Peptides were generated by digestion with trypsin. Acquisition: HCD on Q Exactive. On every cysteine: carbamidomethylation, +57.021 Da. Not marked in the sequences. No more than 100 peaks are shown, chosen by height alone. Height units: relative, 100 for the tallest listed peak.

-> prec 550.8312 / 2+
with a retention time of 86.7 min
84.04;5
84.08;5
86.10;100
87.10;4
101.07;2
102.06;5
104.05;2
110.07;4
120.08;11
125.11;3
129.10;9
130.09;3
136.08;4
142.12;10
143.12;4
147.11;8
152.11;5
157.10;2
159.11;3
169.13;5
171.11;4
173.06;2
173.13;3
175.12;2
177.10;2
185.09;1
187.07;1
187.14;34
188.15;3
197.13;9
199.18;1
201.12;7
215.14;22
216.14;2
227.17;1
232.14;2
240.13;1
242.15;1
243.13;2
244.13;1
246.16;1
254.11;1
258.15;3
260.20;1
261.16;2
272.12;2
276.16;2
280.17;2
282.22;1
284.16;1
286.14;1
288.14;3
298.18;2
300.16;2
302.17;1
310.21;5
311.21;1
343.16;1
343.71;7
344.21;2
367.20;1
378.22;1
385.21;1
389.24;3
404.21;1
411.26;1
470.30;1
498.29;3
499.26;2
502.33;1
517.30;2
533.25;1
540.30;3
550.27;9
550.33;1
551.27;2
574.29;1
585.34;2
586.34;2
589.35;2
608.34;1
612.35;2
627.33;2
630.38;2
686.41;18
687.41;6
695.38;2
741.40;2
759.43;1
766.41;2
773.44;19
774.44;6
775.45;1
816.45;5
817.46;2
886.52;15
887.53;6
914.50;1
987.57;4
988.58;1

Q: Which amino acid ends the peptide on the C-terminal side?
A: Lysine, K.

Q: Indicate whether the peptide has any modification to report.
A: No, there is none to report.

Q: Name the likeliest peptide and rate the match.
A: LTISPSLLEK
Probability: 99%
Could also be: none in contention

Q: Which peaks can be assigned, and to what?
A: 84.04 imm E-H2O, 84.08 imm K-NH3, 86.10 imm L/I, 87.10 imm L/I isotope, 102.06 imm E, 129.10 y1-H2O+, 130.09 y1-NH3+, 147.11 y1+, 157.10 internal-SP-CO, 173.13 internal-IS-CO, 185.09 internal-SP, 187.14 a2+, 188.15 a2+ isotope, 197.13 b2-H2O+, 199.18 internal-LL-CO, 201.12 internal-IS, 215.14 b2+, 216.14 b2+ isotope, 227.17 internal-LL, 243.13 internal-LE, 254.11 internal-SPS-H2O, 258.15 y2-H2O+, 272.12 internal-SPS, 276.16 y2+, 280.17 internal-ISP-H2O, 284.16 internal-TIS-H2O, 298.18 internal-ISP, 302.17 internal-TIS, 310.21 b3-H2O+, 311.21 b3-H2O+ isotope, 343.71 y6++, 344.21 y6++ isotope, 378.22 y7-H2O++, 385.21 internal-ISPS, 389.24 y3+, 411.26 internal-PSLL, 502.33 y4+, 540.30 internal-PSLLE, 589.35 y5+, 686.41 y6+, 687.41 y6+ isotope, 773.44 y7+, 774.44 y7+ isotope, 775.45 y7+ 2nd isotope, 886.52 y8+, 887.53 y8+ isotope, 987.57 y9+, 988.58 y9+ isotope